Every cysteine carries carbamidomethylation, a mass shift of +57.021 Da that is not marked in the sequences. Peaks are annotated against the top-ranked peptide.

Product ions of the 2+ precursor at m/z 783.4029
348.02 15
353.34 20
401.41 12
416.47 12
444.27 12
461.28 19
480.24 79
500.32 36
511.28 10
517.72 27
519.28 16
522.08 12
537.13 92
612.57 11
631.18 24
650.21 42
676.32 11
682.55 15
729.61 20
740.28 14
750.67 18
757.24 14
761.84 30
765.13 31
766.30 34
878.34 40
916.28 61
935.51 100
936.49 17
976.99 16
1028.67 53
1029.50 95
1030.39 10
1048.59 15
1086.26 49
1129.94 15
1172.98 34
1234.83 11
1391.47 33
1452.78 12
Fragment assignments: y4 at 480.24; y5 +G at 537.13; y6 +L at 650.21; y8 +DI at 878.34; y9 +G at 935.51; y10 +L at 1048.59; b6 at 631.18; b9 +GDI at 916.28; b10 +L at 1029.50; b11 +G at 1086.26; b14 +SAM[Oxidation] at 1391.47; b5-H2O at 500.32; y9 isotope at 936.49; b10 isotope at 1030.39
Assignment: [Delta:H(2)C(2)]-ASFSVLGDILGSAM[Oxidation]R, good, 90%
Calculated mass: 1564.7919 Da; Error: -0.4 ppm; Share of listed intensity explained: 58%; Bonds covered: 7 of 14; Protein match: Alpha-2-macroglobulin (A2M, Q7SIH1); Residues: 983-997; Taxon: Bos taurus; Measured neutral mass: 1564.791 Da; Residues whose order the peaks leave open: A1-V5, D8-I9, S12-M14

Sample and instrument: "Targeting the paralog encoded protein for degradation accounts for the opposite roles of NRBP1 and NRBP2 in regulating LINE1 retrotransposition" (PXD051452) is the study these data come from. Source organism: Homo sapiens. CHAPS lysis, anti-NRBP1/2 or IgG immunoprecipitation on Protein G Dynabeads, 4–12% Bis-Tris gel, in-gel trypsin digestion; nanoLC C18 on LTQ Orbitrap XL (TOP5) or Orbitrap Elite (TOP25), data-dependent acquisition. Experimental condition: strain: MCF-7; material: cells; extract: immunoprecipitate, in-gel trypsin digest. Digestion of the proteins employed trypsin. MS2 resolution: low (0.5 m/z tolerance).